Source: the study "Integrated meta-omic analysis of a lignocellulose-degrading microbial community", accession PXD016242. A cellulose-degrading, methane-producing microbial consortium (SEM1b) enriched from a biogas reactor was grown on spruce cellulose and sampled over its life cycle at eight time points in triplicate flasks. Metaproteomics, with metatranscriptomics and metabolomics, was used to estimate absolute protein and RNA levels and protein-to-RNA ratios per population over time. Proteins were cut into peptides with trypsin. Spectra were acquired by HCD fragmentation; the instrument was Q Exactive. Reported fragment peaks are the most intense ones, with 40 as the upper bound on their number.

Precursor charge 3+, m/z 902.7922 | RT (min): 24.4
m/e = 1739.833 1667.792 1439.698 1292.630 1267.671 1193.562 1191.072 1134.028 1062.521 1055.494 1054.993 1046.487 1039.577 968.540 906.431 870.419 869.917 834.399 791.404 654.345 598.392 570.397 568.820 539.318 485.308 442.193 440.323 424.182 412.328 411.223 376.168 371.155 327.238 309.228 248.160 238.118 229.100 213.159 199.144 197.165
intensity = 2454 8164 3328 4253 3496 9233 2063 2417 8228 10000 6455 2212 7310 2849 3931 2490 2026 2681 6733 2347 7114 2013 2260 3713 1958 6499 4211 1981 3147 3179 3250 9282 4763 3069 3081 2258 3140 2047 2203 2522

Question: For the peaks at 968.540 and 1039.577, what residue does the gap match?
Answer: Gap of 71.037 observed, consistent with residue mass 71.037 for alanine (A).

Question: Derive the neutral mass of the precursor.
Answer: (m/z − 1.00728) × 3 = 2705.355 Da.

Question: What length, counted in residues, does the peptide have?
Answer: Length: 25 residues.

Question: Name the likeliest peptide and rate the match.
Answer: KVVISAPSADAPMFVMGVN[Deamidated]HDKYTK (99%)

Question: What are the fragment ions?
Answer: 199.144 -> internal VV | 213.159 -> internal VI | 229.100 -> internal PM | 248.160 -> y2 | 309.228 -> b3-18 | 327.238 -> b3 | 371.155 -> internal PSAD | 376.168 -> internal PMF | 411.223 -> y3 | 412.328 -> a4 | 440.323 -> b4 | 442.193 -> internal PSADA | 539.318 -> y4 | 568.820 -> b12^2 | 570.397 -> a6 | 598.392 -> b6 | 654.345 -> y5 | 791.404 -> y6 | 834.399 -> y14^2 | 869.917 -> y15^2 | 870.419 -> y15^2 iso1 | 906.431 -> y7 | 968.540 -> b10 | 1039.577 -> b11 | 1046.487 -> y19-17^2 | 1054.993 -> y19^2 | 1055.494 -> y19^2 iso1 | 1062.521 -> y9 | 1134.028 -> y21^2 | 1193.562 -> y10 | 1267.671 -> b13 | 1292.630 -> y11 | 1439.698 -> y12 | 1667.792 -> y14

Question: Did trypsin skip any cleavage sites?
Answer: 2 in total, after K1 and K22.